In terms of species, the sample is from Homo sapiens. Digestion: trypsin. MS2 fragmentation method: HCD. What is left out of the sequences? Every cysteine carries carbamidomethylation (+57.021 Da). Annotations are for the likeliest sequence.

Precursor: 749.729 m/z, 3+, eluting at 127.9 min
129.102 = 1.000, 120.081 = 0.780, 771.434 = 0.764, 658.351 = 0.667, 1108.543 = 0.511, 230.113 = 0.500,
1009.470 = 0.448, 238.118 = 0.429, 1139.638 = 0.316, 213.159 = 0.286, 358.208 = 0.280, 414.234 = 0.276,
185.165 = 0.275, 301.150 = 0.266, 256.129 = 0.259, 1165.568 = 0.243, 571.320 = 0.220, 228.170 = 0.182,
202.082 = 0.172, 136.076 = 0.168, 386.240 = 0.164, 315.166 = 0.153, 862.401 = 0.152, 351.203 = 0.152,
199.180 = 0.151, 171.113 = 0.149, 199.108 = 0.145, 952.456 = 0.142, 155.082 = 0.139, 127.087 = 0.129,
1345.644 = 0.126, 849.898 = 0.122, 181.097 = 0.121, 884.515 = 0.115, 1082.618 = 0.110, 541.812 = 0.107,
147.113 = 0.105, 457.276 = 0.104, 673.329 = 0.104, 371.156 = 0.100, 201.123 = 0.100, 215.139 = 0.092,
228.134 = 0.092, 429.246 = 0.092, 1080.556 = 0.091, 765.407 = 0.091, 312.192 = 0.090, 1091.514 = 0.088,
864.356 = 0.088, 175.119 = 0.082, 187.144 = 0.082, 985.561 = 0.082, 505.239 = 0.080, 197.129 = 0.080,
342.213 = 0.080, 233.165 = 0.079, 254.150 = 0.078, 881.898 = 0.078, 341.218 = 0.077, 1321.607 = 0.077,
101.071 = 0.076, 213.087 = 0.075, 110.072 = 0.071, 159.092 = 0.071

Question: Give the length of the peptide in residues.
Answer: 21 residues in total.

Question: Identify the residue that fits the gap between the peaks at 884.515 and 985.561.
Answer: Delta = 101.046; match: threonine (T) (residue mass 101.048).

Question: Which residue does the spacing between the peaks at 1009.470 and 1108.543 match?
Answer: A residue mass of 99.068, that of valine (V), matches the observed gap of 99.073.

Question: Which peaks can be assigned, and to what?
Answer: y(2) (230.113); y(3) (358.208); y(4) (457.276); y(5) (571.320); y(6) (658.351); y(7) (771.434); y(8) (884.515); y(9) (985.561); y(10) (1082.618); y(10)^2 (541.812); y(11) (1139.638); b(2) (228.170); b(8) (862.401); b(9) (1009.470); b(9)^2 (505.239); b(10) (1108.543); b(11) (1165.568); y(2)-NH3 (213.087); b(6)-H2O (673.329); b(10)-NH3 (1091.514); b(13)-H2O (1345.644); GP-CO internal (127.087); GP internal (155.082); PT-CO internal (171.113); PT-H2O internal (181.097); TI-CO internal (187.144); TI-H2O internal (197.129); PT internal (199.108); IS internal (201.123); SN internal (202.082); TI internal (215.139); GPT-H2O internal (238.118); VGP internal (254.150); GPT internal (256.129); SNV internal (301.150); PTI internal (312.192); ISN internal (315.166); NVK internal (342.213); ISNV internal (414.234); SNVK internal (429.246); immonium F (120.081); immonium Y (136.076)

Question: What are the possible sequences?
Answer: VKGYENGNFVGPTIISNVKPN
Estimated confidence: 98%

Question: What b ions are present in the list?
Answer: b2, b8, b9, b10 and b11.

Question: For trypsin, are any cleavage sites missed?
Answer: 1 (after K2).

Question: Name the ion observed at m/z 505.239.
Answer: m/z 505.239 represents b(9)^2, namely the first 9 residues (VKGYENGNF), charge 2+.